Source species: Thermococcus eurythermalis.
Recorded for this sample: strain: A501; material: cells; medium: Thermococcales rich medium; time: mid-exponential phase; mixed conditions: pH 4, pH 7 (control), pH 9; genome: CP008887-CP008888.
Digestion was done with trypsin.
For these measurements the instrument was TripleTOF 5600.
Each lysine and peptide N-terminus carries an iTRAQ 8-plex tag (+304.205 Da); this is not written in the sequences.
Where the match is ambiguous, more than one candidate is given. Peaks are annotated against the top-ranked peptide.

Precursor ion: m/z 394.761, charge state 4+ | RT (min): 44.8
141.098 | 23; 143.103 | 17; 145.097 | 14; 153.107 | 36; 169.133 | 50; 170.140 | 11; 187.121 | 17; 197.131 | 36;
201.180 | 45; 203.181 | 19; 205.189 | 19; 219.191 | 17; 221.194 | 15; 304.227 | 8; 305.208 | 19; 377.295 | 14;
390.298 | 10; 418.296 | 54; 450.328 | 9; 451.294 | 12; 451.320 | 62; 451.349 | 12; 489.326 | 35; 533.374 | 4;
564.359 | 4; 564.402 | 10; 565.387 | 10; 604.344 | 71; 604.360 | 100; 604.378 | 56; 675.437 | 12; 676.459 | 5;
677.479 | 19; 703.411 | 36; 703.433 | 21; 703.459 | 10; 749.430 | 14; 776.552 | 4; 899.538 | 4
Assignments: 451.320: y1; 564.402: y2; 677.479: y3; 776.552: y4; 418.296: b1; 489.326: b2; 604.360: b3; 703.433: b4; 899.538: b6; 390.298: a1; 675.437: a4; 305.208: tag ion
Putative peptide: LADVPVILK (prob. 99%)
Modifications: only the fixed ones
Chemical formula: C60[13C]14H130N16[15N]2O18
Matched intensity: 38%
Bond coverage: 8 of 8
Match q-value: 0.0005
Protein: NADH-quinone oxidoreductase subunit D (TEU_08445, A0A097QV46)
Protein's organism: Thermococcus eurythermalis
Precursor neutral mass: 1575.015 Da